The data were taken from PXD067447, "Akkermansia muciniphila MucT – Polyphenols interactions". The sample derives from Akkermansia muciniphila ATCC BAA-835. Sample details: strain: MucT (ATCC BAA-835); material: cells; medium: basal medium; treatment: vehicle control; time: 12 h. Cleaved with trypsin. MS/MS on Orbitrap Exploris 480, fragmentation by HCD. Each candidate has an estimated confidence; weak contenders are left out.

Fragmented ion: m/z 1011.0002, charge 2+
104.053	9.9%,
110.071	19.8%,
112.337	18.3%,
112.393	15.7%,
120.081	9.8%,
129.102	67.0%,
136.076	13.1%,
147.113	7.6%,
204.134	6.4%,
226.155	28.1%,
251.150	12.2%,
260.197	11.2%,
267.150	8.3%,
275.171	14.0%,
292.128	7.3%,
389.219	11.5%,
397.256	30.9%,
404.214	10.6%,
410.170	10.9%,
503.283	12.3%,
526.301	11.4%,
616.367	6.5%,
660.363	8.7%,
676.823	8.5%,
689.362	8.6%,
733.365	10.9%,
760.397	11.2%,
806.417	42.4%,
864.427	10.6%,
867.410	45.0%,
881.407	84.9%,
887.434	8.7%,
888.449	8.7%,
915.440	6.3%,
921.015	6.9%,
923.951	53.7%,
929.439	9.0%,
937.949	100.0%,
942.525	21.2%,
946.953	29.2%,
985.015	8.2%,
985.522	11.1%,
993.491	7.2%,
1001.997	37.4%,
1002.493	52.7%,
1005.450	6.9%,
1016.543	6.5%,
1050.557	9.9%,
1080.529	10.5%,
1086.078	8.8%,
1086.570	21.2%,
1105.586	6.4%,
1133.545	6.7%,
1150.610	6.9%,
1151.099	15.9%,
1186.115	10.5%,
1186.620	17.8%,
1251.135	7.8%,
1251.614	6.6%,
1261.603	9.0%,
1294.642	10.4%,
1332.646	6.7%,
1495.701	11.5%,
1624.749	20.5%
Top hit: FFDYEFRKQAYEHLK
Certainty: almost certain
Competing matches: n/a
Modifications: none
Chemical formula: C97H133N23O25
Calculated monoisotopic mass: 2019.9843 Da
Precursor error: +0.8 ppm
Share of listed intensity explained: 56%
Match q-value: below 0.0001
Residues whose order the peaks leave open: F1-D3, Y4-E5, F6-R7
Matched peaks:
147.113 y1
260.197 y2
397.256 y3
526.301 y4
689.362 y5
760.397 y6
888.449 y7
1016.543 y8
660.363 y10 2+
806.417 y12 2+
410.170 b3
1005.450 b7
1133.545 b8
1261.603 b9
1332.646 b10
1495.701 b11
1624.749 b12
881.407 b13 2+
937.949 b14 2+
129.102 y1-H2O
929.439 b14-NH3 2+
267.150 a2
1001.997 p-H2O 2+
1002.493 p-NH3 2+
251.150 internal-HL
110.071 immonium H
120.081 immonium F
136.076 immonium Y